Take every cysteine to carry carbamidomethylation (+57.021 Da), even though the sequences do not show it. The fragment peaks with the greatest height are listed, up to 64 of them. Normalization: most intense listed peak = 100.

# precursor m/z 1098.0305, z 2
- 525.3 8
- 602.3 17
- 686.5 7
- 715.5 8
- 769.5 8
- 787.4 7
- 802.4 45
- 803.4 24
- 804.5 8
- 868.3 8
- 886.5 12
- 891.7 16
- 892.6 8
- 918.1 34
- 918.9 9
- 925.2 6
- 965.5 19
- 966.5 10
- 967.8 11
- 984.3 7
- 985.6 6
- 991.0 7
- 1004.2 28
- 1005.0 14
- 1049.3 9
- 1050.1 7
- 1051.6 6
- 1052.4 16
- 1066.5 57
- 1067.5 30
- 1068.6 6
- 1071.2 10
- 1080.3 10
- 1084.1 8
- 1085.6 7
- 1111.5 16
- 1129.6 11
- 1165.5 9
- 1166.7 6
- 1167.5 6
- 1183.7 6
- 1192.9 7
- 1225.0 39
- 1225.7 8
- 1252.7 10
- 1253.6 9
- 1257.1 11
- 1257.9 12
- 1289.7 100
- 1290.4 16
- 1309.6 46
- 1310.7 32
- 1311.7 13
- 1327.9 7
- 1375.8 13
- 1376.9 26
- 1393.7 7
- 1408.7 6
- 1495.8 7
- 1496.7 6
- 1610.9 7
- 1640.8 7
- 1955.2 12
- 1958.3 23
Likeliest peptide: VEAVDADSVGSVTYSIQQGNR
Conf.: almost certain, 99%
Modifications: none
Molecular formula: C91H147N27O36
Theoretical neutral mass: 2194.0502 Da
Cleavages seen: 11 of 20
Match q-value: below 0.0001
Residues whose order the peaks leave open: V1-E2, A3-D7, Q17-R21
Identified fragments: 602.3 -> y5, 715.5 -> y6, 802.4 -> y7, 965.5 -> y8, 1066.5 -> y9, 1165.5 -> y10, 1252.7 -> y11, 1309.6 -> y12, 1408.7 -> y13, 1495.8 -> y14, 984.3 -> y19^2, 787.4 -> b8, 886.5 -> b9, 1129.6 -> b12, 1393.7 -> b14, 769.5 -> b8-H2O, 868.3 -> b9-H2O, 1111.5 -> b12-H2O, 803.4 -> y7 13C, 966.5 -> y8 13C, 1067.5 -> y9 13C, 1166.7 -> y10 13C, 1253.6 -> y11 13C, 1310.7 -> y12 13C, 1496.7 -> y14 13C

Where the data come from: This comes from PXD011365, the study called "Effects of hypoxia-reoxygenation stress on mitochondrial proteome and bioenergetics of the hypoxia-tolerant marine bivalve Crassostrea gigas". Derived from Magallana gigas. Conditions of this sample: material: gill mitochondria; extract: phosphoprotein-enriched mitochondrial proteins. Peptides were produced with trypsin as the protease. Fragment masses are of low resolution, good to about 0.5 m/z.